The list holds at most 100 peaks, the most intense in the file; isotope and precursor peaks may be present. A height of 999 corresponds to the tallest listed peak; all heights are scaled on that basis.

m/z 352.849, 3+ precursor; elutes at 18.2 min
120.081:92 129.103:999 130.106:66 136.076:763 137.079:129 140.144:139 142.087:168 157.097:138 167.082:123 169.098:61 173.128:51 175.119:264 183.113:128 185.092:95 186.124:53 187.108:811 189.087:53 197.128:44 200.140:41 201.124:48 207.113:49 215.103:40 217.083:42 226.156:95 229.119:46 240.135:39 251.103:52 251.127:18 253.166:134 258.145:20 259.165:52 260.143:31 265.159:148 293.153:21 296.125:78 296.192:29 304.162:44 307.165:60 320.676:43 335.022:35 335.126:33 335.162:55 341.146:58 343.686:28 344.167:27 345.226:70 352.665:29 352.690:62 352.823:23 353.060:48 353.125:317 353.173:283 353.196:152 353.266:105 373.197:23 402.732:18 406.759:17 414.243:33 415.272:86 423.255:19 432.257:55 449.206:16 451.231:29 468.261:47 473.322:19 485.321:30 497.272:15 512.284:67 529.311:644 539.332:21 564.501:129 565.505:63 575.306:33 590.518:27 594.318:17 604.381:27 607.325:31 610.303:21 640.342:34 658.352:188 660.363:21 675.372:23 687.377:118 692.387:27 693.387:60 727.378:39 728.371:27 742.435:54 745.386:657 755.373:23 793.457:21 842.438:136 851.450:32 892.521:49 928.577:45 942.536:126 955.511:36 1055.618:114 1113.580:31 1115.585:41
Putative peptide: DVPSEPKER 99%
Modified residues: none | Formula: C44H73N13O17 | Theoretical neutral mass: 1055.5247 Da | Bond coverage: 7 of 8 | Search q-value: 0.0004 | Source protein: Sodium/potassium-transporting ATPase subunit beta-1 (ATP1B1, P05026) | Protein positions: 128-136 | Taxon: Homo sapiens | Precursor neutral mass: 1055.525 Da | Order not fixed by the main ion series: D1-V2
Annotation:
mz,ion
175.119,y1 +R
304.162,y2 +E
432.257,y3 +K
529.311,y4 +P
265.159,y4^2+
658.352,y5 +E
745.386,y6 +S
373.197,y6^2+
842.438,y7 +P
215.103,b2 +DV
414.243,y3-H2O
512.284,y4-NH3
640.342,y5-H2O
320.676,y5-H2O^2+
727.378,y6-H2O
187.108,a2

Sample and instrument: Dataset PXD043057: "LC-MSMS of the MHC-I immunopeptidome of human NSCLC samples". Species sampled: Homo sapiens. Sample details: material: lung tumor tissue; clinical group: non-small cell lung carcinoma; extract: MHC class I immunoprecipitation (W6/32), eluted peptides. The samples were not digested with a protease. The instrument was orbitrap.